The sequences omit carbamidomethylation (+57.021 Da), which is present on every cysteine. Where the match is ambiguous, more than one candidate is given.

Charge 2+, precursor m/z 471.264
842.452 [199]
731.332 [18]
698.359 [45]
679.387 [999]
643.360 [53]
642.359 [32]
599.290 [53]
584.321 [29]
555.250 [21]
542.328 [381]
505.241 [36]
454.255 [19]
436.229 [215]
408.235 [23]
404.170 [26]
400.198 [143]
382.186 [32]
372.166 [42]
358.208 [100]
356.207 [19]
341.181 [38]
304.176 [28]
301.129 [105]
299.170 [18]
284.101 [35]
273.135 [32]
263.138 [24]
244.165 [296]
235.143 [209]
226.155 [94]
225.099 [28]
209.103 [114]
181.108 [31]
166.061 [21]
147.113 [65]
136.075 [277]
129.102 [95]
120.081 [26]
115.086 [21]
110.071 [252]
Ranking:
1. VYHALNPK [confident]
PTMs: none
Chemical formula: C44H68N12O11
Calculated monoisotopic mass: 940.5131 Da
Bonds covered: 6 of 7
Neutral mass: 940.513 Da
Peak annotations: y6+ at 679.387 | y5+ at 542.328 | y2+ at 244.165 | Imm-Y at 136.075 | Imm-H at 110.071 | int. HALN at 436.229 | a2+ at 235.143 | y7+ at 842.452 | b3+ at 400.198 | int. HA at 209.103 | int. YH at 301.129 | y3+ at 358.208 | y1-H2O+ at 129.102 | y2-H2O+ at 226.155 | y1+ at 147.113 | b6+ at 698.359 | int. YHA at 372.166 | y3-NH3+ at 341.181 | int. YH-CO at 273.135 | b3-H2O+ at 382.186 | int. HA-CO at 181.108 | b5+ at 584.321 | b2+ at 263.138 | int. ALN at 299.170

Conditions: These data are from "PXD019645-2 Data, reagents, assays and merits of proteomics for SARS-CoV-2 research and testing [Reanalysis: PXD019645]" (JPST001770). enzyme=trypsin. The measurements were made on Orbitrap Fusion Lumos.